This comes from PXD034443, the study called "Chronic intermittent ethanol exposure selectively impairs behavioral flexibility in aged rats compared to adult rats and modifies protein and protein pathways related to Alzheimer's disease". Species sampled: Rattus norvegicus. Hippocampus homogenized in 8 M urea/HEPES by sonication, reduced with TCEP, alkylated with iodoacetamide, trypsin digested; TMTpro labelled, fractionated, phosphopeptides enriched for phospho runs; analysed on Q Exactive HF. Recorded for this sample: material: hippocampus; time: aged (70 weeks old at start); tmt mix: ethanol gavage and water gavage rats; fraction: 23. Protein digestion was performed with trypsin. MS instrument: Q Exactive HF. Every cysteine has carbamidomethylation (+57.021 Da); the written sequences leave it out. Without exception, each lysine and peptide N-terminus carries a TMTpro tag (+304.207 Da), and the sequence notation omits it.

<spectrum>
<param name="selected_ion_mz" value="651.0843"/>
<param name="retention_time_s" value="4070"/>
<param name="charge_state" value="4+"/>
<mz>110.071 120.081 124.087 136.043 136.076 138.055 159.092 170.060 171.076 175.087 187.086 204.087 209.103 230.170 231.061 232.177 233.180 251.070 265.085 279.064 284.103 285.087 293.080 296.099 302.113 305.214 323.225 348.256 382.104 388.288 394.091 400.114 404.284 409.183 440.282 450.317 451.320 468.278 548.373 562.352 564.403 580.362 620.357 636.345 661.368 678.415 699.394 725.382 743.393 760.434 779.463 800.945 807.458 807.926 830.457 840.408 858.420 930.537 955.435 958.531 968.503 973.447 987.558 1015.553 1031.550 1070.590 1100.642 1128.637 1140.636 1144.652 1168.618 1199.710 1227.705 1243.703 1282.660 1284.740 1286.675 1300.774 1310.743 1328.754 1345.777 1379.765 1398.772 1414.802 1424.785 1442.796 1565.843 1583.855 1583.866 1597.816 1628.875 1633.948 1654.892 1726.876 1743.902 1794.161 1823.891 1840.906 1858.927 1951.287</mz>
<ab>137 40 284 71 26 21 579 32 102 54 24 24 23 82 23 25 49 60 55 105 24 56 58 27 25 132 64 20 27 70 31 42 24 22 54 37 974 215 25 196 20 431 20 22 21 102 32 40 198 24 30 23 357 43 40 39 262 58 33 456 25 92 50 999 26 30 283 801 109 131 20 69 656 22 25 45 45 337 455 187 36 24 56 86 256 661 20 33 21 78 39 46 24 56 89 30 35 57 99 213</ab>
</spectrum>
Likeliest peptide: YPIEHGIITNWDDM(+31.99)EK
Match probability: 0.90
Close rivals: nothing close
PTMs: dioxidation on M14; Intensity explained: 55%; Cleavages seen: 11 of 15; Order taken from the database: P2-I3, H5-I8
Peak annotations:
  451.32 y1
  1442.80 b10
  1227.71 b8
  159.09 immonium W
  1310.74 b9-H2O
  580.36 y2
  807.46 b4
  858.42 y4
  1424.79 b10-H2O
  468.28 b1
  743.39 y3
  562.35 y2-H2O
  1328.75 b9
  110.07 immonium H
  305.21 tag ion
  279.06 internal-DM(+31.99)
  678.42 b3
  1858.93 b13
  973.45 y5
  1743.90 b12
  1414.80 a10
  1199.71 a8
  251.07 internal-DM(+31.99)-CO
  293.08 internal-M(+31.99)E
  1840.91 b13-H2O
  1726.88 b12-NH3
  265.09 internal-M(+31.99)E-CO
  440.28 a1
  725.38 y3-H2O
  1628.88 b11
  840.41 y4-H2O
  955.44 y5-H2O
  394.09 internal-DDM(+31.99)
  779.46 a4
  136.08 immonium Y
  302.11 internal-WD
  231.06 internal-DD